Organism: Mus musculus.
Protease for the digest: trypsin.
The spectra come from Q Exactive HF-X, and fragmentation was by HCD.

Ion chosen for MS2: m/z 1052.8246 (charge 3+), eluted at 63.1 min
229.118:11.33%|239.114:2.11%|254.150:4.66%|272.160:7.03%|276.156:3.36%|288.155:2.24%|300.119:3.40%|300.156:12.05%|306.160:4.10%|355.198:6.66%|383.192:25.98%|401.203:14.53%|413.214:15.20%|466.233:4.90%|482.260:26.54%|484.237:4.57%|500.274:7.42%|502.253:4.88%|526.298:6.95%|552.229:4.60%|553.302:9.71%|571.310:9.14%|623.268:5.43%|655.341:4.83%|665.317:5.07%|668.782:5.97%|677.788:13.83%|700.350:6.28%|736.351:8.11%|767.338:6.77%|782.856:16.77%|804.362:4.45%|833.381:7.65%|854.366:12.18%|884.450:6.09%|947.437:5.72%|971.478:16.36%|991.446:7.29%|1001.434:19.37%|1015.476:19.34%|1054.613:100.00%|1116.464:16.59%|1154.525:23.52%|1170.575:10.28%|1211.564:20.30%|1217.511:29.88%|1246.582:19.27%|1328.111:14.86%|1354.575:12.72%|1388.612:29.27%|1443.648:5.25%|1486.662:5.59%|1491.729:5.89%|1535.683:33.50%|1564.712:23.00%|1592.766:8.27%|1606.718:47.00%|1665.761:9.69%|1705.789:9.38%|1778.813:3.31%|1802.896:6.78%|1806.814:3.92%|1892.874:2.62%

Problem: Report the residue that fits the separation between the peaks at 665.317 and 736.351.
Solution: It works out to 71.034, which fits alanine (A) (residue mass 71.037).

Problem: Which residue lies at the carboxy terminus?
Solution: Methionine (M).

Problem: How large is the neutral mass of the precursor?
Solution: Taking the proton mass 1.00728 off the m/z and then multiplying by 3 gives 3155.452 Da.

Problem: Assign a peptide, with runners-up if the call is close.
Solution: LASTEYAIYDHNITPLHTDFSGSSTERM
Confidence in the match: confident

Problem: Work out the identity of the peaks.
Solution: [(239.11, "HT internal"), (254.15, "b3-H2O"), (272.16, "b3"), (306.16, "y2"), (355.20, "b4-H2O"), (484.24, "b5-H2O"), (502.25, "b5"), (665.32, "b6"), (668.78, "y12-H2O^2"), (677.79, "y12^2"), (736.35, "b7"), (767.34, "y7"), (782.86, "y14^2"), (833.38, "y15^2"), (854.37, "y8"), (991.45, "y26^3"), (1001.43, "y9"), (1015.48, "y18^2"), (1116.46, "y10"), (1154.53, "y20^2"), (1217.51, "y11"), (1246.58, "y22^2"), (1328.11, "y23^2"), (1354.58, "y12"), (1486.66, "y26^2"), (1491.73, "b13"), (1564.71, "y14"), (1592.77, "b14"), (1665.76, "y15"), (1778.81, "y16"), (1802.90, "b16"), (1892.87, "y17")]